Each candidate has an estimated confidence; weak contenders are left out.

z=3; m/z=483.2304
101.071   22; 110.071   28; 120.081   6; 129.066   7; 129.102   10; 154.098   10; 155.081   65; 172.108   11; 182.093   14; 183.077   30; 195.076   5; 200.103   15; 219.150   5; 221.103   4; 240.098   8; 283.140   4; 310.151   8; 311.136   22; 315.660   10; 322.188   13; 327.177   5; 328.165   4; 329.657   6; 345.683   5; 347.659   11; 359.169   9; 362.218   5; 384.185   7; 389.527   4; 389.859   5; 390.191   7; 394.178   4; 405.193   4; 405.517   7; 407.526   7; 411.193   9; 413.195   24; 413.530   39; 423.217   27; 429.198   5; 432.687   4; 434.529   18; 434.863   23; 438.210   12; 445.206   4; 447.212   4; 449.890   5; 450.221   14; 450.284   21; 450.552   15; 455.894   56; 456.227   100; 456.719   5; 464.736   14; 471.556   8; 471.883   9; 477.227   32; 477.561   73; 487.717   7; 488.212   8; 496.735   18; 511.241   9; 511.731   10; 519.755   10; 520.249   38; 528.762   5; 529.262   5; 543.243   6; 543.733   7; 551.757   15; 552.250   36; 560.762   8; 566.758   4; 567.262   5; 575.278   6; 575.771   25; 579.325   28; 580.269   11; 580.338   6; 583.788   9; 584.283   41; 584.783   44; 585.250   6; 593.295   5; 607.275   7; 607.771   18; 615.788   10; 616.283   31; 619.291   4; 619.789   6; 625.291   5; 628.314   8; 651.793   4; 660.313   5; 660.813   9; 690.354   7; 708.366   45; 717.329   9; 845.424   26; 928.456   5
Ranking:
1. QAQQM[Oxidation]HEEFRK (confidence 99%)
Modified residues: oxidation on M5 | Formula: C60H94N20O20S | Precursor error: +1.4 ppm | Explained intensity: 41% | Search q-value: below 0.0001 | Species: Toxoplasma gondii | Neutral mass: 1446.669 Da | Order taken from the database: F9-K11
Ion assignments: y3 = 450.28, y4 = 579.33, y5 = 708.37, y6 = 845.42, y6++ = 423.22, y7++ = 496.74, y8++ = 560.76, y10++ = 660.31, b2 = 200.10, b3 = 328.17, y1-H2O = 129.10, y5-H2O = 690.35, y5-H2O++ = 345.68, y7-CH4SO++ = 464.74, y8-CH4SO++ = 528.76, y8-H2O++ = 551.76, y8-NH3++ = 552.25, y9-H2O++ = 615.79, y9-NH3++ = 616.28, y10-CH4SO++ = 628.31, y10-NH3++ = 651.79, b2-H2O = 182.09, b2-NH3 = 183.08, b3-H2O = 310.15, b3-NH3 = 311.14, b4-H2O = 438.21, b5-H2O = 585.25, a1 = 101.07, a2 = 172.11, precursor-H2O+++ = 477.23, precursor-NH3+++ = 477.56, immonium H = 110.07, immonium F = 120.08, y8-CH4SO++ isotope = 529.26

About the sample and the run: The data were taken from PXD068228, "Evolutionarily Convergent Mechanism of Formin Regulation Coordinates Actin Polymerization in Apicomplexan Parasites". The sample originates from Toxoplasma gondii ME49. The peptides result from digestion with trypsin. Instrument: Orbitrap Eclipse.